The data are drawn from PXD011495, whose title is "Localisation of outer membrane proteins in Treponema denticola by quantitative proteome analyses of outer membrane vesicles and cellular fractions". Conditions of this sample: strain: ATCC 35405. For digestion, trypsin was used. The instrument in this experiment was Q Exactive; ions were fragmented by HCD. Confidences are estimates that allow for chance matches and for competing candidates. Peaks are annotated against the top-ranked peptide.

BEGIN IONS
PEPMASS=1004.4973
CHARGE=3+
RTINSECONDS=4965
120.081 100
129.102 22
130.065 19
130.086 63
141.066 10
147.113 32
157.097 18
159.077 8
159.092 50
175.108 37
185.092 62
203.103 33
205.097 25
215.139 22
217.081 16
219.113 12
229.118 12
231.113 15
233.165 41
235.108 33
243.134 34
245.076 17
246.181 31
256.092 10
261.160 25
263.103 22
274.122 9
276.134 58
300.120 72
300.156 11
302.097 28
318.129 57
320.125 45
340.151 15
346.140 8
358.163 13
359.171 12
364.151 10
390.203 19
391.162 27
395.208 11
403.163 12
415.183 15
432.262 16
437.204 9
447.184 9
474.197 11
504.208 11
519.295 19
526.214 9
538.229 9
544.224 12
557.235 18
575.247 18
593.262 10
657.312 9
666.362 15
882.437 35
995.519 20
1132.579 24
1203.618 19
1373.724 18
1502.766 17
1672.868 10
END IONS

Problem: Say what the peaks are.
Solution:
120.081,imm. F
129.102,y1-H2O
130.086,y1-NH3
147.113,y1
159.092,imm. W
175.108,a2
185.092,b2-H2O
203.103,b2
205.097,internal FG
215.139,internal IE-CO
217.081,internal TD
219.113,internal AF
229.118,internal LD
233.165,internal FI-CO
235.108,internal FS
243.134,internal IE
245.076,internal DE
246.181,y2
261.160,internal FI
263.103,internal DF
276.134,internal FGA
300.120,b3-H2O
300.156,internal EGI
302.097,internal DEG
318.129,b3
320.125,internal DFG
340.151,internal ELD-H2O
346.140,internal TDF-H2O
358.163,internal ELD
364.151,internal TDF
390.203,internal FIE
391.162,internal DFGA
415.183,internal LDEG
432.262,y3
447.184,b4-H2O
504.208,b5-H2O
519.295,y4
575.247,b6-H2O
593.262,b6
666.362,y5
882.437,y7
995.519,y8
1132.579,y9
1203.618,y10
1373.724,y12
1502.766,y13
1672.868,y15

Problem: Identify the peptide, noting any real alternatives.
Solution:
#1 TTDFGAFIELDEGIEGLAHISEFSWVK - 0.99

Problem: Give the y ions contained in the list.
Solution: y1, y2, y3, y4, y5, y7, y8, y9, y10, y12, y13 and y15.